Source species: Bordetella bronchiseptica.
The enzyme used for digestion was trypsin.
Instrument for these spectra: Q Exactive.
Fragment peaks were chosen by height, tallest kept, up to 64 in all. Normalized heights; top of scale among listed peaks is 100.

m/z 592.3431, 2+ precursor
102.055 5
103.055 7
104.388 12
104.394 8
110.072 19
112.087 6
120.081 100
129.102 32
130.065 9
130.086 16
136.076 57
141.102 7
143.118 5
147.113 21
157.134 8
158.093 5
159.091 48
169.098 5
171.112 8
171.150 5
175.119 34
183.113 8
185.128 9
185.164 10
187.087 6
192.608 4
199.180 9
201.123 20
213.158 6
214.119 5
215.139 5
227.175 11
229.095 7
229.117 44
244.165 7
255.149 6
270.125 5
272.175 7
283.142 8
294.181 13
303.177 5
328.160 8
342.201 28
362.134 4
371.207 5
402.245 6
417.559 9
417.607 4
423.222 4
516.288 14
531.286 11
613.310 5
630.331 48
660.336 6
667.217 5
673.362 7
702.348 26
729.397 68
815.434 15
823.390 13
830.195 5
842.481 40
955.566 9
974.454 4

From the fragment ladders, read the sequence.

Precursor m/z 592.3431, charge 2+, neutral mass 1182.672 Da.

Beginning at water plus a proton (19.018), read the y ions from the C-terminus:
y1 175.119: +156.101 = R
y 303.177: +128.058 = tentatively Q, or A + G, order unknown
y 402.245: +99.068 = V
y 516.288: +114.043 = N
y 630.331: +114.043 = N
y 729.397: +99.066 = V
y 842.481: +113.084 = L/I
y 955.566: +113.085 = L/I
Intact peptide (MH+) less the final y ion: 228.11 = tentatively D + L/I, or E + V, or M + P, order unknown

b ladder from the N-terminus, baseline proton = 1.007:
b2 229.117: +228.110 = tentatively D + L/I, or E + V, or M + P, order unknown
b3 342.201: +113.084 = L/I

Combined: <228.110>LLVNNV<128.058>R. These steps give only the mass of each gap. L = Leu or Ile.

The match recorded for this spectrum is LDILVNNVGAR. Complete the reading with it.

228.110 = LD (calculated 228.111)
128.058 = GA (calculated 128.059)
Whole peptide: calculated 1182.672 Da, measured 1182.672.

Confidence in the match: confident
Marked peaks:
729.397  y_7
630.331  y_6
229.117  b_2
842.481  y_8
175.119  y_1
342.201  b_3
201.123  a_2
516.288  y_5
955.566  y_9
328.160  internal VNN
112.087  immonium R-NH3
402.245  y_4
158.093  y_1-NH3
303.177  y_3
613.310  y_6-NH3